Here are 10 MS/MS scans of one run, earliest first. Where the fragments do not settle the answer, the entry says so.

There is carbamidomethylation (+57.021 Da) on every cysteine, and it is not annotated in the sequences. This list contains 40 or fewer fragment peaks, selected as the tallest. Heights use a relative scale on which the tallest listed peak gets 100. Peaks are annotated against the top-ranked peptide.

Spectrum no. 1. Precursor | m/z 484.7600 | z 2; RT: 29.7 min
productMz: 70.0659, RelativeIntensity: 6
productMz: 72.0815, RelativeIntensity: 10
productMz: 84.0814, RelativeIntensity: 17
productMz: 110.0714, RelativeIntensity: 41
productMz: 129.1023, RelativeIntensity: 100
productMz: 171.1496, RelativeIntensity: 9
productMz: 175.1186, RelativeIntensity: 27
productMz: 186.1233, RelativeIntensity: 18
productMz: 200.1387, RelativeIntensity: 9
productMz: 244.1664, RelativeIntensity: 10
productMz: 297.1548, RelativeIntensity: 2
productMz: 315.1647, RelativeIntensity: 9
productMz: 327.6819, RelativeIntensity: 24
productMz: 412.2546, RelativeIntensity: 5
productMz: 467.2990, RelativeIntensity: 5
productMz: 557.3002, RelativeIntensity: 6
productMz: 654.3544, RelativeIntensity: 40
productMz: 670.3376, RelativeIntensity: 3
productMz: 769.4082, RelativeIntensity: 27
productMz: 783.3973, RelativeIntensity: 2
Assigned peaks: [(175.1186, "y1 +R"), (557.3002, "y5"), (654.3544, "y6 +P"), (327.6819, "y6^2"), (783.3973, "y7 +E"), (186.1233, "b2 +GK"), (315.1647, "b3 +E"), (297.1548, "b3-H2O"), (70.0659, "Imm-P"), (72.0815, "Imm-V"), (84.0814, "Imm-K-NH3")]
Possible peptides:
- GKEPPAVDR - 85%
- other - 15%
Modifications: none | Error: -3.3 ppm | Matched intensity: 44% | From protein: Flavohemoglobin expression-modulating QEGLA motif protein (PP_1499, Q88MS0) | Observed mass: 967.505 Da

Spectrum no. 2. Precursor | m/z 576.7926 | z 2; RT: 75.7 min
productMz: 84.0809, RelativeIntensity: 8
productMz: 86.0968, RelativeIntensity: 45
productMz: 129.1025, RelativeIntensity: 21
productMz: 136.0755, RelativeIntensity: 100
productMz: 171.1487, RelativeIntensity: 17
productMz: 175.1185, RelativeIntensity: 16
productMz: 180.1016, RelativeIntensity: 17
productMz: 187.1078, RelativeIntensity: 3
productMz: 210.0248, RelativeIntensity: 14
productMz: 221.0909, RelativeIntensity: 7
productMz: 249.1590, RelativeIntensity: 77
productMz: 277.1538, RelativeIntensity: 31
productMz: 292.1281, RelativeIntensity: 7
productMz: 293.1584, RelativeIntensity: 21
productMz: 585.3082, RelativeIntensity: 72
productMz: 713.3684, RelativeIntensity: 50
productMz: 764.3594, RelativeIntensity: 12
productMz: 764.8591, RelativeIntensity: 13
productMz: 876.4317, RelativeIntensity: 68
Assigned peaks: [(175.1185, "y1 +R"), (585.3082, "y6"), (293.1584, "y6^2"), (713.3684, "y8 +GA"), (876.4317, "y9 +Y"), (277.1538, "b2 +YL"), (249.1590, "a2"), (221.0909, "internal-YG"), (292.1281, "internal-YGA"), (86.0968, "Imm-L/I"), (136.0755, "Imm-Y")]
Possible peptides:
- YLYGAPAAGNR - 85%
- other - 15%
Modifications: none | Error: -1.5 ppm | Matched intensity: 82% | From protein: Alpha-2-macroglobulin (yfhM, Q88QC4) | Observed mass: 1151.571 Da

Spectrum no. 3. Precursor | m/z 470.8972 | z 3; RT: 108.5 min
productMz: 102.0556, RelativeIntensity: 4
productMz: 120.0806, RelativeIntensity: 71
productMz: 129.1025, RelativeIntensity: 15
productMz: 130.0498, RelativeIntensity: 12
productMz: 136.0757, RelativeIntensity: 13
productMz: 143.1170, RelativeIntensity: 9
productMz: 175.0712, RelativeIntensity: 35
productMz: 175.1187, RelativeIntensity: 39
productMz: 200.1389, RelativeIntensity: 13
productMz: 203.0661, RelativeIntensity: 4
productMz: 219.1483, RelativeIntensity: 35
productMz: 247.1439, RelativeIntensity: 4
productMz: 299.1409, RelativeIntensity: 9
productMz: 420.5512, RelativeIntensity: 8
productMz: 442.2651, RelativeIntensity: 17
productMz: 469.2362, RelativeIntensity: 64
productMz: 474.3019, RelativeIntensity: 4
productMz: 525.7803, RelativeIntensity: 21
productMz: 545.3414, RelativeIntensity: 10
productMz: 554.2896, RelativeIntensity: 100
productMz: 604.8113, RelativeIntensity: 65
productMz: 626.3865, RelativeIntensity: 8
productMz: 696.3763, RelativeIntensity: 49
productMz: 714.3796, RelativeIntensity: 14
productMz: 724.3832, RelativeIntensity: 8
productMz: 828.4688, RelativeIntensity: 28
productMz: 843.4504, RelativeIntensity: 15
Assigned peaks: [(175.1187, "y1 +R"), (469.2362, "y7^2"), (525.7803, "y8^2 +I"), (554.2896, "y9^2 +G"), (604.8113, "y10^2 +T"), (203.0661, "b2 +DS"), (175.0712, "a2"), (102.0556, "Imm-E"), (120.0806, "Imm-F")]
Possible peptides:
- DSTGICFIGERR - 90%
Modifications: only the fixed ones | Error: -1.7 ppm | Matched intensity: 60% | From protein: tRNA-specific 2-thiouridylase MnmA (mnmA, Q88FR9) | Observed mass: 1409.670 Da

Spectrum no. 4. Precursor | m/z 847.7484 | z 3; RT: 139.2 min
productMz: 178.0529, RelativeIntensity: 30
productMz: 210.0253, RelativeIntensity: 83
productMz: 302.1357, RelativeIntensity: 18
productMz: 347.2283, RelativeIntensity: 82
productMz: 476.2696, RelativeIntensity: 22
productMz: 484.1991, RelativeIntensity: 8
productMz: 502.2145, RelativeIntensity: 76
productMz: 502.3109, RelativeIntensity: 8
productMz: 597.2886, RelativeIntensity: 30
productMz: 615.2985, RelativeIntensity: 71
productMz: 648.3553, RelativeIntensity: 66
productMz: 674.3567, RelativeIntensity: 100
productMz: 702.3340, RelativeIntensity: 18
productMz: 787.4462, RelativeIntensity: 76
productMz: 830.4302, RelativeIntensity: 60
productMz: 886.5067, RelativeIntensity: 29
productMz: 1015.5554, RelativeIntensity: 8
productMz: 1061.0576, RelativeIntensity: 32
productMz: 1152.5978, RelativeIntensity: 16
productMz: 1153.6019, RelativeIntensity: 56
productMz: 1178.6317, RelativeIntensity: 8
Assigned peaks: no ion series assigned
Possible peptides: unassigned
Observed mass: 2540.223 Da

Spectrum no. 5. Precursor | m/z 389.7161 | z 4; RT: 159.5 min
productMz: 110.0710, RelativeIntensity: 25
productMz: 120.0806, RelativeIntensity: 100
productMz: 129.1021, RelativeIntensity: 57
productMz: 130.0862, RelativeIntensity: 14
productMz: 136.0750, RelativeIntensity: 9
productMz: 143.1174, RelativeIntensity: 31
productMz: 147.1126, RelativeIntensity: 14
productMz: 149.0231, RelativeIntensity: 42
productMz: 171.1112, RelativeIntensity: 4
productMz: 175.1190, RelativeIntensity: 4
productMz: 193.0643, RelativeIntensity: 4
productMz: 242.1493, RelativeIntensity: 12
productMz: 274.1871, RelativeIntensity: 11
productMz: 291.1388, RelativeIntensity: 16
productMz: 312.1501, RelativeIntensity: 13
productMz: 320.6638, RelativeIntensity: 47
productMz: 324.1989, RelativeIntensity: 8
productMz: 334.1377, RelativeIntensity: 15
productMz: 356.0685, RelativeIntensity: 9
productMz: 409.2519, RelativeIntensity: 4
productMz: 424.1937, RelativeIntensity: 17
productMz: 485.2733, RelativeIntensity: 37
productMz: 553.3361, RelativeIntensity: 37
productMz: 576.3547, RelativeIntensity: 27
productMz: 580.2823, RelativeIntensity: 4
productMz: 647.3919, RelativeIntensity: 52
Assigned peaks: [(147.1126, "y1 +K"), (576.3547, "y5"), (647.3919, "y6 +A"), (324.1989, "y6^2"), (409.2519, "y8^2 +GL"), (424.1937, "b4"), (129.1021, "y1-H2O"), (130.0862, "y1-NH3"), (143.1174, "internal-GL-CO"), (171.1112, "internal-GL"), (242.1493, "internal-AGL"), (110.0710, "Imm-H"), (120.0806, "Imm-F")]
Possible peptides:
- ATHNPFAGLAGMLKK - 90%
Modifications: none | Error: +0.8 ppm | Matched intensity: 60% | From protein: Putative HNH nuclease YajD (yajD, Q88E82) | Observed mass: 1554.835 Da

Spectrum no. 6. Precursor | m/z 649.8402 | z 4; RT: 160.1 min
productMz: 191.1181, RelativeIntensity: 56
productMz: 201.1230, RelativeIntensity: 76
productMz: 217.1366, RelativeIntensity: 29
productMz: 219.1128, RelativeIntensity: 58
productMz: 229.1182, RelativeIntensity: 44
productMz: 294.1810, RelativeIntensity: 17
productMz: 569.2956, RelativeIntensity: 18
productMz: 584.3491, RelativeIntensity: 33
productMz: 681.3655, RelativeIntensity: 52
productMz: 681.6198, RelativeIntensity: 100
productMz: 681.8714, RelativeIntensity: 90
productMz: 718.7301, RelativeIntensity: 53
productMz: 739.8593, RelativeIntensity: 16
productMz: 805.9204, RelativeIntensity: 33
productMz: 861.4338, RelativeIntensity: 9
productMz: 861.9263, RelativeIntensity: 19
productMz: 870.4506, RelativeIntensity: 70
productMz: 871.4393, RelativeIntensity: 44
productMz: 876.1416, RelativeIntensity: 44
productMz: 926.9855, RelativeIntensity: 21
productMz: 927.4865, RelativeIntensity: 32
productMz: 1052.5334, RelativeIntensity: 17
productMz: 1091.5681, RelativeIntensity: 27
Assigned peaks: no ion series assigned
Possible peptides: no peptide assigned
Observed mass: 2595.332 Da

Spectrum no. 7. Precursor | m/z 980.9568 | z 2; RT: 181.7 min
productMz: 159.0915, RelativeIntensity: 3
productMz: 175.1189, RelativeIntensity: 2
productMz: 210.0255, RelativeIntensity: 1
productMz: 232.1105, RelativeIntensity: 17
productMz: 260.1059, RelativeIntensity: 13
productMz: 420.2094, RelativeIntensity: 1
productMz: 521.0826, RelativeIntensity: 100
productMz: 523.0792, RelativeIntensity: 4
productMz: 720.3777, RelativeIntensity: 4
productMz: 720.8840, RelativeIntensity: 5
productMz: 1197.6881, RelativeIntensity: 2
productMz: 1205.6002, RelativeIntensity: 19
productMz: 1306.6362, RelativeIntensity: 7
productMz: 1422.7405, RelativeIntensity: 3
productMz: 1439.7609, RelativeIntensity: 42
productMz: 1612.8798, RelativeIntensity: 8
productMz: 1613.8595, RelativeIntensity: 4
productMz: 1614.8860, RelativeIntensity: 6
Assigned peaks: [(420.2094, "y4"), (1205.6002, "y11"), (1306.6362, "y12 +T"), (260.1059, "b2 +CV"), (232.1105, "a2")]
Possible peptides:
- CVYTMTPDEAFIIGESK - 90%
Modifications: only the fixed ones | Error: +1.7 ppm | Matched intensity: 24% | From protein: Sarcosine oxidase (PP_3775, Q88GE9) | Observed mass: 1959.899 Da

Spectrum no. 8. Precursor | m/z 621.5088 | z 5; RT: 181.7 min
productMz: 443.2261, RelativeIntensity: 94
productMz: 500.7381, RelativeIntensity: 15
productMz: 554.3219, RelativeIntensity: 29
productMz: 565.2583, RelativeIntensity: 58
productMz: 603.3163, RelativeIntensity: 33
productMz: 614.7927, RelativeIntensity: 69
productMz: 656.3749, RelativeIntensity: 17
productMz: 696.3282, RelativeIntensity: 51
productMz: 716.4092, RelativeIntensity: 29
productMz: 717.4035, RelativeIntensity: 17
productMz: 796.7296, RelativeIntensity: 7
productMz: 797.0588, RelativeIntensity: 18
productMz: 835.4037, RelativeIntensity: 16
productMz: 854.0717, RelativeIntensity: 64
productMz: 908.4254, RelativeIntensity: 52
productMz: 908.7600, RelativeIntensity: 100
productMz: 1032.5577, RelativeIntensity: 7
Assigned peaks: [(443.2261, "y7^2"), (500.7381, "y8^2 +D"), (565.2583, "y9^2 +E"), (614.7927, "y10^2 +V"), (696.3282, "y11^2 +Y"), (796.7296, "y19^3"), (854.0717, "y21^3 +GD"), (908.4254, "y22^3 +Y"), (797.0588, "y19^3 M+1"), (908.7600, "y22^3 M+1")]
Possible peptides:
- ALPVYGDGQQIRDWLYVEDHCSGIRR - 90%
Modifications: only the fixed ones | Error: -0.6 ppm | Matched intensity: 78% | From protein: dTDP-glucose 4,6-dehydratase (rffG, Q88LZ1) | Observed mass: 3102.508 Da

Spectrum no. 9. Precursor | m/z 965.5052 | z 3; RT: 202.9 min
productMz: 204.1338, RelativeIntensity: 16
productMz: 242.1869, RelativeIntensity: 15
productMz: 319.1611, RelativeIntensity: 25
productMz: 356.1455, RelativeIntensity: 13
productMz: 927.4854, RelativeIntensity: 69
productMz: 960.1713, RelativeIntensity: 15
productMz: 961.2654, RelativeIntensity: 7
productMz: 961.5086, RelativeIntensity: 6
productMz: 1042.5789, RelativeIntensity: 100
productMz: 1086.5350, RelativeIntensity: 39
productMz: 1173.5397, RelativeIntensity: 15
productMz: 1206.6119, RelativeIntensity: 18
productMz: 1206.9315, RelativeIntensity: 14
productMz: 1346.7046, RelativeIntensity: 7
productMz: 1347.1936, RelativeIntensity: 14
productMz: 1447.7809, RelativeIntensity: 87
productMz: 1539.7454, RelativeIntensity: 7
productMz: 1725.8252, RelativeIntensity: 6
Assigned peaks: no ion series assigned
Possible peptides: unidentified
Observed mass: 2893.494 Da

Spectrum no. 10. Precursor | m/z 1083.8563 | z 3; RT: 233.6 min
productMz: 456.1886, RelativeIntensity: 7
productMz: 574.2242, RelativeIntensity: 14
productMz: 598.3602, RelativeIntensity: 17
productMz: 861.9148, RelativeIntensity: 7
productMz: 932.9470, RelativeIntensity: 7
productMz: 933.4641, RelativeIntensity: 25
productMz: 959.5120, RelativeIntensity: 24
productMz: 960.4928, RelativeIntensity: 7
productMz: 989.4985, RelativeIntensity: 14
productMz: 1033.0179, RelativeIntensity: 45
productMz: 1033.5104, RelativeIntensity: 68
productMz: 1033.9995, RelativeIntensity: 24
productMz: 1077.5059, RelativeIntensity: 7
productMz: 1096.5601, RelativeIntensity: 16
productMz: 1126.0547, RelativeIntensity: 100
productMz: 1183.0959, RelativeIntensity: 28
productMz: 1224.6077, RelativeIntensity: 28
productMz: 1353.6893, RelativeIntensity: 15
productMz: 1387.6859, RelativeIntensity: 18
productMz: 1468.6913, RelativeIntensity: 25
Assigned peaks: no ion series assigned
Possible peptides: unassigned
Observed mass: 3248.547 Da

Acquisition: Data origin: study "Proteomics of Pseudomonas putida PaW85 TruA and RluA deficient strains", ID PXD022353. The sample was obtained from Pseudomonas putida KT2440. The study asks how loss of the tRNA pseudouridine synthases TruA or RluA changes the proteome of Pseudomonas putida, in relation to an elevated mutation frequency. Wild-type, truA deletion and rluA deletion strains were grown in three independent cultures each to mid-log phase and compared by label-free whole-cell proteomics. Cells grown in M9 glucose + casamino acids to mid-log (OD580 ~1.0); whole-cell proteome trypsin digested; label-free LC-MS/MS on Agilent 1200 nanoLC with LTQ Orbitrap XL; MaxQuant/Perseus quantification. For digestion, trypsin was used. The instrument was LTQ Orbitrap XL.